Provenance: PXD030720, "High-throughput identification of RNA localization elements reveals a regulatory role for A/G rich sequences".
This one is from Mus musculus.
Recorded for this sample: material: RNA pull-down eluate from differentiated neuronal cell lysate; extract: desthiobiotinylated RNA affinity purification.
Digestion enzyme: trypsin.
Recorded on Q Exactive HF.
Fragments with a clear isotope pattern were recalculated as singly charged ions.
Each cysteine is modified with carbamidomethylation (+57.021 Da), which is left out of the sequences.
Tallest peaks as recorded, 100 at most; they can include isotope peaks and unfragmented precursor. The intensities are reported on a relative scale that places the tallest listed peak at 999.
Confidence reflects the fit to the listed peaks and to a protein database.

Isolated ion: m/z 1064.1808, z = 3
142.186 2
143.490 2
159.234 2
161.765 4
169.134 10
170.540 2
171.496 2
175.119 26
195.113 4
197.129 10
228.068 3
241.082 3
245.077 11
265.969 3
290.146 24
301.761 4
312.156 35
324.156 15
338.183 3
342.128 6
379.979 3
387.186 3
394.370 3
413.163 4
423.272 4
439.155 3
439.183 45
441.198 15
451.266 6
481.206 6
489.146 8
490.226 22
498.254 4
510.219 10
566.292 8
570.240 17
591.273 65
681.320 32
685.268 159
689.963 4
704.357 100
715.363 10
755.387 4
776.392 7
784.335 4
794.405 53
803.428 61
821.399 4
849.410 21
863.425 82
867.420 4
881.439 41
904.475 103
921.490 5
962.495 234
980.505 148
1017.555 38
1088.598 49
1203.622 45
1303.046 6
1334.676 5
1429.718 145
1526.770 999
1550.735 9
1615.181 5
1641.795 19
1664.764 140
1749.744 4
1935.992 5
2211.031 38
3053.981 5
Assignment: ISHLDDLSVPVDEEDPPEDALTVLTAEDR, confident, 99%
PTMs: none | Chemical formula: C136H216N34O54 | Precursor mass error: +0.1 ppm | Protein: Pseudouridylate synthase 7 homolog (Pus7, Q91VU7) | Precursor neutral mass: 3189.521 Da
Peak identities: 175.119 y1 | 290.146 y2 | 490.226 y4 | 591.273 y5 | 704.357 y6 | 803.428 y7 | 904.475 y8 | 1017.555 y9 | 1088.598 y10 | 1203.622 y11 | 1429.718 y13 | 715.363 y13++ | 1526.770 y14 | 1641.795 y15 | 821.399 y15++ | 2211.031 y20 | 338.183 b3 | 451.266 b4 | 566.292 b5 | 681.320 b6 | 794.405 b7 | 881.439 b8 | 980.505 b9 | 1664.764 b15 | 776.392 b7-H2O | 863.425 b8-H2O | 962.495 b9-H2O | 423.272 a4 | 169.134 VP-CO internal | 195.113 PP internal | 197.129 VP internal | 245.077 DE internal | 312.156 PVD internal | 324.156 PPE internal | 342.128 EDP internal | 413.163 PEDA internal | 439.183 EDPP internal | 441.198 PVDE internal | 481.206 HLDD internal | 489.146 DEED internal | 510.219 PPEDA internal | 570.240 PVDEE internal | 685.268 PVDEED internal